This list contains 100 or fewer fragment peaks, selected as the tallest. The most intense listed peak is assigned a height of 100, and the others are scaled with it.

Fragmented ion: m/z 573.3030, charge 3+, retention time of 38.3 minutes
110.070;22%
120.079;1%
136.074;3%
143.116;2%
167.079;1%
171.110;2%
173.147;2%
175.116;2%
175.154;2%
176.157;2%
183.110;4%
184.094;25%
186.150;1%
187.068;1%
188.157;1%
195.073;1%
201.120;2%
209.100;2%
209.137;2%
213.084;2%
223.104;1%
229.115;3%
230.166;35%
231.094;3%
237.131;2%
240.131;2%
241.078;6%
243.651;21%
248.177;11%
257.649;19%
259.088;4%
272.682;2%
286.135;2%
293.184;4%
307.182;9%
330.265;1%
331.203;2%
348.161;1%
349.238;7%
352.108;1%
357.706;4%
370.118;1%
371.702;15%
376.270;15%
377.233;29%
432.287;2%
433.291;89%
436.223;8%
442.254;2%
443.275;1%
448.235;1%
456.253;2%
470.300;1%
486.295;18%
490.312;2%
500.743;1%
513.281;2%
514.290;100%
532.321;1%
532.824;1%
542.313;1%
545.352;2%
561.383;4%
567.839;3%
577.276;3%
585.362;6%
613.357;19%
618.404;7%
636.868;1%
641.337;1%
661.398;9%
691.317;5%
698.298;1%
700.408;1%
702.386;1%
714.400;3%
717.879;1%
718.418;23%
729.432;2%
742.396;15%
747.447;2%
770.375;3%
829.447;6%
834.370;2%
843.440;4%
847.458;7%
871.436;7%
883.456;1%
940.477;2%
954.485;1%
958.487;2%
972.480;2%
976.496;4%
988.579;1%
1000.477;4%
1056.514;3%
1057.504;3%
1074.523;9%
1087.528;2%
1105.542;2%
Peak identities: 110.070 (imm. H), 120.079 (imm. F), 187.068 (internal EG), 201.120 (internal VE-CO), 209.137 (internal HV-CO), 229.115 (internal VE), 230.166 (tag ion), 231.094 (internal EE-CO), 237.131 (internal HV), 241.078 (internal EE-H2O), 257.649 (b(2) 2+), 259.088 (internal EE), 286.135 (internal GK(succ)), 307.182 (b(3) 2+), 331.203 (y(3) 2+), 349.238 (a(1)), 371.702 (b(4) 2+), 376.270 (y(1)), 377.233 (b(1)), 433.291 (y(2)), 436.223 (b(5) 2+), 486.295 (a(2)), 500.743 (b(6) 2+), 514.290 (b(2)), 585.362 (a(3)), 613.357 (b(3)), 661.398 (y(3)), 700.408 (y(4)-H2O), 714.400 (a(4)), 718.418 (y(4)), 742.396 (b(4)), 829.447 (y(5)-H2O), 843.440 (a(5)), 847.458 (y(5)), 871.436 (b(5)), 958.487 (y(6)-H2O), 972.480 (a(6)), 976.496 (y(6)), 1000.477 (b(6)), 1057.504 (b(7)), 1087.528 (y(7)-H2O), 1105.542 (y(7))
Peptide: (tmt)-FHVEEEGK(succ)GK(tmt), high
Mods: a TMT 6/10/11-plex tag on the N-terminus, succinylation on K8 and a TMT 6/10/11-plex tag on K10 | Elemental formula: C71[13C]8H122N16[15N]2O24 | Theoretical neutral mass: 1716.9088 Da | Error: -12.6 ppm | Neutral mass: 1716.887 Da

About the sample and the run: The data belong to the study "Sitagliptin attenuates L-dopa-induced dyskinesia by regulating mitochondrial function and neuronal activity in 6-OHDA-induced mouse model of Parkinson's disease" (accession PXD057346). The material is from Mus musculus. Sample conditions: run type: fraction series; material: striatum; mixed conditions: vehicle + L-dopa and sitagliptin + L-dopa; fraction: fraction 01. enzyme=trypsin. The instrument in this experiment was Orbitrap Exploris 240; ions were fragmented by HCD.